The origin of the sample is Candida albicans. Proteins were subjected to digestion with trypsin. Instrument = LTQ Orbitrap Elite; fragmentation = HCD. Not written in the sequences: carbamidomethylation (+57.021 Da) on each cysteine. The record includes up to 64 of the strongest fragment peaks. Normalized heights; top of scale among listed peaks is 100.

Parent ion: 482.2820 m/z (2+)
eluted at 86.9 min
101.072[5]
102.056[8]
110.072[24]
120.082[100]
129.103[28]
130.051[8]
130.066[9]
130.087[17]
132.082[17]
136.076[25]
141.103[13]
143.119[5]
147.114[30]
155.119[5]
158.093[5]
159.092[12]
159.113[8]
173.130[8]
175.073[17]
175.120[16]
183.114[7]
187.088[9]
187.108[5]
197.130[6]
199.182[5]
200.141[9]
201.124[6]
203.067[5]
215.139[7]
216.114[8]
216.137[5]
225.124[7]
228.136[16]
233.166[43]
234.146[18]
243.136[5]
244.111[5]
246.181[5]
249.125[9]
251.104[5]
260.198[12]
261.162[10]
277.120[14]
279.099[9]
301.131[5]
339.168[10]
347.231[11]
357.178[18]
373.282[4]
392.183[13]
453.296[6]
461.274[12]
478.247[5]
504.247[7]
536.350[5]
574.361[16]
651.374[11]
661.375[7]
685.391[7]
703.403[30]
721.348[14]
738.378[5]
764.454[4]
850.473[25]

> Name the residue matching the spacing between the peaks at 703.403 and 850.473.
The gap equals 147.070 and corresponds to phenylalanine (F), which has a residue mass of 147.068.

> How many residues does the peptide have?
Residues: 8.

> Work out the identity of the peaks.
- 147.114: y1
- 234.146: y2
- 347.231: y3
- 461.274: y4
- 574.361: y5
- 703.403: y6
- 850.473: y7
- 261.162: b2
- 129.103: y1-H2O
- 130.087: y1-NH3
- 216.137: y2-H2O
- 685.391: y6-H2O
- 233.166: a2
- 173.130: LS-CO internal
- 183.114: LS-H2O internal
- 200.141: LN-CO internal
- 201.124: LS internal
- 215.139: EL-CO internal
- 225.124: EL-H2O internal
- 228.136: LN internal
- 243.136: EL internal
- 249.125: FE-CO internal
- 277.120: FE internal
- 339.168: ELN-H2O internal
- 357.178: ELN internal
- 504.247: FELN internal
- 102.056: imm E
- 120.082: imm F

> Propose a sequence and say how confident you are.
{"IFELNLSK": "99%"}